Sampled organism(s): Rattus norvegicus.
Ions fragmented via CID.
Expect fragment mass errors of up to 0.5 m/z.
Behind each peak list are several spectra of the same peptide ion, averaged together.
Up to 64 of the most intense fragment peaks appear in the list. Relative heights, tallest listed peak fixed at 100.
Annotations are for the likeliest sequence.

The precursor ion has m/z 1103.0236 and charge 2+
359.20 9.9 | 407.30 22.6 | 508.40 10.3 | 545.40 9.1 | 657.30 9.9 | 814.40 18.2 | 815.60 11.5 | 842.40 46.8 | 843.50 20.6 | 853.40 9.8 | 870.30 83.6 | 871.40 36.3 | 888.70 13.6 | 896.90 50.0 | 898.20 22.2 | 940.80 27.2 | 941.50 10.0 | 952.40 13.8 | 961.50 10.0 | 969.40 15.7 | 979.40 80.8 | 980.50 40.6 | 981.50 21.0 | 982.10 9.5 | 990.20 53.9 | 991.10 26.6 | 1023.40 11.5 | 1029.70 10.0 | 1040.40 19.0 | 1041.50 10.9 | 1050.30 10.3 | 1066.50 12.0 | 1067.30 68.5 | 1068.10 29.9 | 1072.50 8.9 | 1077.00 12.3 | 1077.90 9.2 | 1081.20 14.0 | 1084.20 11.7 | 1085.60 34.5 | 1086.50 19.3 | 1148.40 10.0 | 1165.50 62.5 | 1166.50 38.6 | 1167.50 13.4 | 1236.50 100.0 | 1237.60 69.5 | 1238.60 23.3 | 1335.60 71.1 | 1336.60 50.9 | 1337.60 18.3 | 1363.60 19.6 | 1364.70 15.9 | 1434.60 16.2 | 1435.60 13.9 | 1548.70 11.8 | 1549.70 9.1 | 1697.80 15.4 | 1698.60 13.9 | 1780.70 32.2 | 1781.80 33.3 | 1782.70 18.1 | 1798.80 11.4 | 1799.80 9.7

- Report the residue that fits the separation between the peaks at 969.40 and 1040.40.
  A gap of 71.00 fits alanine (A), residue mass 71.04.

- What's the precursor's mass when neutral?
  Result 2204.033 Da; calc: (m/z − 1.00728) × 2.

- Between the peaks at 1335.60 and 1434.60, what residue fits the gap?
  Observed difference: 99.00. Matching residue: valine (V). Residue mass: 99.07.

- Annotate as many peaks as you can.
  {"y3 +PYK": 407.30, "y7": 842.40, "y8 +H": 979.40, "y9 +W": 1165.50, "y10 +A": 1236.50, "y11 +V": 1335.60, "y12 +V": 1434.60, "y13 +N": 1548.70, "y15^2+ +PF": 896.90, "y17^2+ +VS": 990.20, "b6": 657.30, "b8 +NV": 870.30, "b9 +V": 969.40, "b10 +A": 1040.40, "b12 +WH": 1363.60, "b15 +GNY": 1697.80, "b16 +T": 1798.80, "y8-H2O": 961.50, "y9-NH3": 1148.40, "b8-NH3": 853.40, "b9-NH3": 952.40, "b10-NH3": 1023.40, "b16-H2O": 1780.70, "y7 isotope": 843.50, "b8 isotope": 871.40, "y8 isotope": 980.50, "b10 isotope": 1041.50, "y9 isotope": 1166.50, "y10 isotope": 1237.60, "y11 isotope": 1336.60, "b12 isotope": 1364.70, "y12 isotope": 1435.60, "y13 isotope": 1549.70, "b16-H2O isotope": 1781.80, "b16 isotope": 1799.80}

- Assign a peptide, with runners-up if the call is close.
  Q[-17.0265]DVSPFNVVAWHGNYTPYK
Conf.: 99%